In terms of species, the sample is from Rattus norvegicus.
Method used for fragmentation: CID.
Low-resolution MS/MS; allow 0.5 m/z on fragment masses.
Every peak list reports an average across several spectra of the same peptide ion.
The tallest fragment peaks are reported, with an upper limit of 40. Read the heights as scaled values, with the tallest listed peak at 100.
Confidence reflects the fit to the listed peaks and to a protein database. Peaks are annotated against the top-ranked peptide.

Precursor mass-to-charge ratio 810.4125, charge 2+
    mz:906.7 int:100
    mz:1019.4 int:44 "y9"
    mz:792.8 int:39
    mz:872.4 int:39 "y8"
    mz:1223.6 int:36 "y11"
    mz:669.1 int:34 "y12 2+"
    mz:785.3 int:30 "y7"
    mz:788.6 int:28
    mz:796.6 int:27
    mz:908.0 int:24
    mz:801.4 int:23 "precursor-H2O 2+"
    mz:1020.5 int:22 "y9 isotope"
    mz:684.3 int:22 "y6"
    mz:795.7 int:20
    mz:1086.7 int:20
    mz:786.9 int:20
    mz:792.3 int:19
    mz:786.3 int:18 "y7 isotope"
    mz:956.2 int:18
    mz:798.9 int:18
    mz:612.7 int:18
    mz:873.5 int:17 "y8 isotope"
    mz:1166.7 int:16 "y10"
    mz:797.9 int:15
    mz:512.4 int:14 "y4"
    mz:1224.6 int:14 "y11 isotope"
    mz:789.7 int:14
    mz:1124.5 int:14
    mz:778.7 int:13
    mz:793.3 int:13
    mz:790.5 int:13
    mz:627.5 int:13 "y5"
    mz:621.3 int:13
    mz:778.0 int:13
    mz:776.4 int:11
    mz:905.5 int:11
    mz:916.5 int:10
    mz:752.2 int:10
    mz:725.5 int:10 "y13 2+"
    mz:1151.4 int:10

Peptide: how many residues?
15 residues long.

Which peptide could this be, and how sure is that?
  LGILGFFSTGDEHAR [99%]

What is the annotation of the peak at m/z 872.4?
m/z 872.4 is due to y8, that is, the last 8 residues (STGDEHAR), charge 1+.

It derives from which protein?
Pyrethroid hydrolase Ces2e (Ces2e, G3V7J5), residues 188 to 202.

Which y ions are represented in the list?
y4, y5, y6, y7, y8, y9, y10, y11, y12 and y13.